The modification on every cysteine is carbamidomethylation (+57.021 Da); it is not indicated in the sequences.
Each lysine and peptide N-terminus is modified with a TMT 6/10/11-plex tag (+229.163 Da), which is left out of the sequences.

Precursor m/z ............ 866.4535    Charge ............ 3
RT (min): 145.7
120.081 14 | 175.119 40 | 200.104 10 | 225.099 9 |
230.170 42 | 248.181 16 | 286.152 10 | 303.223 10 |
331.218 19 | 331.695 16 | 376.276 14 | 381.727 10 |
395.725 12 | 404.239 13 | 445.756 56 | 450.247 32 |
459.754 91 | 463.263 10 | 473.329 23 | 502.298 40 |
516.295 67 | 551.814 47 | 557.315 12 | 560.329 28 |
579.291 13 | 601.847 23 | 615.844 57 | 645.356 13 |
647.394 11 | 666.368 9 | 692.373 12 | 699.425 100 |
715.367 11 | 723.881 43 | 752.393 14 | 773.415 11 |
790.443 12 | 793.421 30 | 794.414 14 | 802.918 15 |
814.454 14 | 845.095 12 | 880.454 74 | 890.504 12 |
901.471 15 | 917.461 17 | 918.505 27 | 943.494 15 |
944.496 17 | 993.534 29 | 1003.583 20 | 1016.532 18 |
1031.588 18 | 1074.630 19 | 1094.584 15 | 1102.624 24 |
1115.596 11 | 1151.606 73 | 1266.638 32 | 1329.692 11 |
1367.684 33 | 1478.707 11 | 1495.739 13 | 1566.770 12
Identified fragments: 175.12 = y1, 450.25 = y3, 579.29 = y4, 692.37 = y5, 793.42 = y6, 880.45 = y7, 993.53 = y8, 1094.58 = y9, 1151.61 = y10, 1266.64 = y11, 1367.68 = y12, 1495.74 = y13, 1566.77 = y14, 331.70 = b3 2+, 790.44 = b4, 395.73 = b4 2+, 918.51 = b5, 459.75 = b5 2+, 1031.59 = b6, 516.30 = b6 2+, 1102.62 = b7, 551.81 = b7 2+, 615.84 = b8 2+, 666.37 = b9 2+, 723.88 = b10 2+, 752.39 = b11 2+, 802.92 = b12 2+, 286.15 = y2-NH3, 1478.71 = y13-NH3, 645.36 = b3-NH3, 773.42 = b4-NH3, 901.47 = b5-NH3, 715.37 = b10-NH3 2+, 944.50 = b15-H2O 2+, 890.50 = a5, 1074.63 = a7, 200.10 = int. AQ, 120.08 = imm. F, 230.17 = cleaved tag
Top candidate: RFEQQLAQTDGTLSTLEFQR, probability 99%
Precursor error: -2.4 ppm; Share of listed intensity explained: 67%; Cleavages seen: 16 of 19; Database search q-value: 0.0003; Taxon: Homo sapiens; Residues the ladder does not order: R1-E3, F18-Q19

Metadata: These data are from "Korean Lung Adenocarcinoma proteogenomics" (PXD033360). The origin of the sample is Homo sapiens. Sample conditions: material: lung tissue; clinical group: never-smoker lung adenocarcinoma without EGFR or ALK alteration; extract: tryptic peptides, high-pH reversed-phase fraction, global proteome; fraction: 10. Protease used: trypsin. How were the spectra acquired? On Q Exactive, using HCD.